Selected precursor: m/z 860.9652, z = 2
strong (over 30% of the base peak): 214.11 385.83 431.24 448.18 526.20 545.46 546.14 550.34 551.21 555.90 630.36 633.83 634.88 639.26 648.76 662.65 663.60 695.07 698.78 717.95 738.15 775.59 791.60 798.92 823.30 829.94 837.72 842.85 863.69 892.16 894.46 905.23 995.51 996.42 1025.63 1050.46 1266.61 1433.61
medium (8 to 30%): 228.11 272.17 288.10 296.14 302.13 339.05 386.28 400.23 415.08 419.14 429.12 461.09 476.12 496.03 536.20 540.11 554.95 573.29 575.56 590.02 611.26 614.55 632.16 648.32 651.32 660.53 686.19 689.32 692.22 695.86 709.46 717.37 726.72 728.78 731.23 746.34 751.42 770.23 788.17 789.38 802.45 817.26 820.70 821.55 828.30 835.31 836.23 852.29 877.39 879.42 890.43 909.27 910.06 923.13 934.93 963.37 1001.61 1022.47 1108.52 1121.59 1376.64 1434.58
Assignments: 214.11 [b2], 431.24 [y4], 546.14 [y5], 554.95 [y10²⁺], 633.83 [y12²⁺], 692.22 [y6-NH3], 709.46 [y6], 823.30 [y7], 877.39 [y8-NH3], 894.46 [y8], 995.51 [y9], 996.42 [y9+i], 1108.52 [y10], 1266.61 [y12], 1376.64 [y14-H2O]
First choice: VNIGAGTITANYDGVKK
Conf.: confident
Mods: none
Formula: C75H125N21O25
Monoisotopic mass: 1719.9155 Da
Intensity explained: 19%
Bond coverage: 9 of 16
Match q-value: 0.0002
Protein: Bifunctional protein GlmU (glmU, Q118R6)
Residues: 381-397
Protein's organism: Trichodesmium erythraeum

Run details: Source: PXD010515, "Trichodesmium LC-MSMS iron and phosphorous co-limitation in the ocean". The sample was taken from Trichodesmium erythraeum IMS101. Recorded for this sample: strain: IMS101. The peptides result from digestion with trypsin. Analysis was carried out on Orbitrap Fusion. Fragment m/z values are accurate only to about 0.5.